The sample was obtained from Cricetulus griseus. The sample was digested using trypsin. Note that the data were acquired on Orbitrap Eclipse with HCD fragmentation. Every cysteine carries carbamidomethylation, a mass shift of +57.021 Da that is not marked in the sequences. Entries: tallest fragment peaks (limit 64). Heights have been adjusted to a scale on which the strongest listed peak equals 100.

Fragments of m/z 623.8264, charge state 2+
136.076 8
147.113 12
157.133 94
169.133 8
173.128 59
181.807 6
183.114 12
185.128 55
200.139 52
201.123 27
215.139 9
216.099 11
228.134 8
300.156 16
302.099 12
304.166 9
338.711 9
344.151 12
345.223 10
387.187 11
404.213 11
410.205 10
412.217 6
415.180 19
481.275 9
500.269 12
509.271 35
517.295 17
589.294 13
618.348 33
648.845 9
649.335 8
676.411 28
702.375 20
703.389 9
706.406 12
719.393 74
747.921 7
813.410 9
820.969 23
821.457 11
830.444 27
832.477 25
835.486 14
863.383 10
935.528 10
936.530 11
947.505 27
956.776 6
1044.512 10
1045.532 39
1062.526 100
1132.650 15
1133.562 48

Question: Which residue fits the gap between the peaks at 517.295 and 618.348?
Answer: The residue matching the gap of 101.053 is threonine (T), residue mass 101.048.

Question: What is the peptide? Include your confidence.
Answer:
1) LADDLTTLQEK (99%)

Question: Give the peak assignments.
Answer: 147.113: y1; 404.213: y3; 517.295: y4; 618.348: y5; 719.393: y6; 832.477: y7; 947.505: y8; 1062.526: y9; 1133.562: y10; 185.128: b2; 300.156: b3; 415.180: b4; 387.187: y3-NH3; 500.269: y4-NH3; 702.375: y6-NH3; 1044.512: y9-H2O; 157.133: a2; 215.139: int. LT; 302.099: int. ADD

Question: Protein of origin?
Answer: Nuclear mitotic apparatus protein 1 (I79_017912, G3I3A8), residues 781 to 791 (not unique: other genes encoding it, 4).